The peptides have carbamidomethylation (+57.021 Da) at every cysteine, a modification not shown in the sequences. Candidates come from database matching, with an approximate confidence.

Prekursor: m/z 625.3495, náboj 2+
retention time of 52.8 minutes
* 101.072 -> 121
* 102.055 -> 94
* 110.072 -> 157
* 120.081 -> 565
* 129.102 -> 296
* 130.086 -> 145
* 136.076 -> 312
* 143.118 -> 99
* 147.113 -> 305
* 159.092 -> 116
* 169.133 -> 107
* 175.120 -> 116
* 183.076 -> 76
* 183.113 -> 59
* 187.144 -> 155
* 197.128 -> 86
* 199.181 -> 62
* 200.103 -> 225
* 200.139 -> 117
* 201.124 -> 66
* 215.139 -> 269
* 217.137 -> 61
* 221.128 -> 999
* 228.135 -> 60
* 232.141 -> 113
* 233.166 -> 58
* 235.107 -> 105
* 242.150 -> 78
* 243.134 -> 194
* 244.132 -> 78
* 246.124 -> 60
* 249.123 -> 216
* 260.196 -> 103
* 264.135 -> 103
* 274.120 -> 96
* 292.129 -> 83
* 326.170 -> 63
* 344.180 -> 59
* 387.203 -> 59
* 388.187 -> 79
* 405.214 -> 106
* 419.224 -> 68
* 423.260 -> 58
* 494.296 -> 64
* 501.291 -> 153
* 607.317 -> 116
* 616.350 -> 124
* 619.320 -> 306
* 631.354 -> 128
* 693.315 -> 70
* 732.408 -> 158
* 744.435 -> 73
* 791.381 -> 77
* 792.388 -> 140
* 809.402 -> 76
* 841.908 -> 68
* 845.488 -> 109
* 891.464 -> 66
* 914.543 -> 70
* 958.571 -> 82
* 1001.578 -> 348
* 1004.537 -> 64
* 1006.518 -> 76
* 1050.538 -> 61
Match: TFSGLIHSFLK
Confidence in the match: 0.99
Calculated monoisotopic mass: 1248.6867 Da | Error: -1.8 ppm | Share of listed intensity explained: 44% | Cleavages seen: 7 of 10 | Protein: Peptidase C45 hydrolase domain-containing protein (PSYICH_LOCUS11954, A0A9P0DAF0) | Protein positions: 37-47 | Taxon: Psylliodes chrysocephalus | Measured neutral mass: 1248.684 Da | Residues the ladder does not order: T1-F2, G4-L5, S8-F9
Peak annotations:
* 101.072 -> 121 ?
* 102.055 -> 94 ?
* 110.072 -> 157 imm(H)
* 120.081 -> 565 imm(F)
* 129.102 -> 296 y1-H2O
* 130.086 -> 145 y1-NH3
* 136.076 -> 312 ?
* 143.118 -> 99 ?
* 147.113 -> 305 y1
* 159.092 -> 116 ?
* 169.133 -> 107 ?
* 175.120 -> 116 ?
* 183.076 -> 76 ?
* 183.113 -> 59 ?
* 187.144 -> 155 ?
* 197.128 -> 86 ?
* 199.181 -> 62 ?
* 200.103 -> 225 ?
* 200.139 -> 117 ?
* 201.124 -> 66 ?
* 215.139 -> 269 ?
* 217.137 -> 61 ?
* 221.128 -> 999 a2
* 228.135 -> 60 ?
* 232.141 -> 113 ?
* 233.166 -> 58 ?
* 235.107 -> 105 ?
* 242.150 -> 78 ?
* 243.134 -> 194 ?
* 244.132 -> 78 ?
* 246.124 -> 60 ?
* 249.123 -> 216 b2
* 260.196 -> 103 y2
* 264.135 -> 103 ?
* 274.120 -> 96 internal FSG-H2O
* 292.129 -> 83 internal FSG
* 326.170 -> 63 ?
* 344.180 -> 59 ?
* 387.203 -> 59 ?
* 388.187 -> 79 ?
* 405.214 -> 106 internal FSGL
* 419.224 -> 68 ?
* 423.260 -> 58 ?
* 494.296 -> 64 y4
* 501.291 -> 153 y9^2
* 607.317 -> 116 ?
* 616.350 -> 124 ?
* 619.320 -> 306 ?
* 631.354 -> 128 y5
* 693.315 -> 70 ?
* 732.408 -> 158 ?
* 744.435 -> 73 y6
* 791.381 -> 77 ?
* 792.388 -> 140 ?
* 809.402 -> 76 ?
* 841.908 -> 68 ?
* 845.488 -> 109 ?
* 891.464 -> 66 ?
* 914.543 -> 70 y8
* 958.571 -> 82 ?
* 1001.578 -> 348 y9
* 1004.537 -> 64 ?
* 1006.518 -> 76 ?
* 1050.538 -> 61 ?

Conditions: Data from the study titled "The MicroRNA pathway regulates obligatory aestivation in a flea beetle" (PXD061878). Origin (species): Psylliodes chrysocephalus. Conditions of this sample: material: whole body, adult females (pool of 4). Enzymatic digestion was performed using trypsin. The fragmentation method was HCD, and the measurements were made on Q Exactive.